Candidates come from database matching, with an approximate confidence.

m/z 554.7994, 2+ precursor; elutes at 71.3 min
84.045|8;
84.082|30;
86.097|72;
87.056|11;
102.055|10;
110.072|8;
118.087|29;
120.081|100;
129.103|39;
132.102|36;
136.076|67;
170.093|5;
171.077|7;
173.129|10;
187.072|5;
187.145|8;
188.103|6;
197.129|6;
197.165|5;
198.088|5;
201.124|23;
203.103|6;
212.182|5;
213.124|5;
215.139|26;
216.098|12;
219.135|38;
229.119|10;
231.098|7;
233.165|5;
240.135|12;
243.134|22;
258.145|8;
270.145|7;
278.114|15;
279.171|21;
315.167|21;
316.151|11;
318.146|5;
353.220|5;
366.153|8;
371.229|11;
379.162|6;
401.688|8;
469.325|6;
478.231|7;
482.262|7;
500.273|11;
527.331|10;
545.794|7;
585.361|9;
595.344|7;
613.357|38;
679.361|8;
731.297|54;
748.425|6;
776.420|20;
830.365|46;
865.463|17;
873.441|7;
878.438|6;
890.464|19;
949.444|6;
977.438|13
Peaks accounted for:
118.087 y1+
219.135 y2+
258.145 b2+
371.229 b3+
500.273 b4+
613.357 b5+
776.420 b6+
890.464 b7+
201.124 y2-H2O+
315.167 y3-H2O+
316.151 y3-NH3+
478.231 y4-H2O+
240.135 b2-H2O+
353.220 b3-H2O+
482.262 b4-H2O+
595.344 b5-H2O+
873.441 b7-NH3+
585.361 a5+
748.425 a6+
545.794 precursor-H2O++
379.162 int YNT
84.045 imm(E-H2O)
84.082 imm(K-NH3)
86.097 imm(L/I)
87.056 imm(N)
102.055 imm(E)
136.076 imm(Y)
Ranked matches:
1) KELEIYNTV	0.99
Modifications: none
Monoisotopic mass: 1107.5812 Da
Bond coverage: 7 of 8
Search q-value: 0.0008
From protein: Protein inturned (INTU, Q9ULD6)

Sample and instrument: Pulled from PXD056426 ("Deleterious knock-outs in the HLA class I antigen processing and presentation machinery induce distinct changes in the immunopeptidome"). Sample origin: Homo sapiens. Recorded for this sample: strain: HAP1; material: cultured cells; extract: HLA class I immunopeptides (W6/32 immunoprecipitation). The peptides were analyzed without enzymatic digestion. Tandem mass spectra were obtained on Q Exactive HF by means of HCD fragmentation.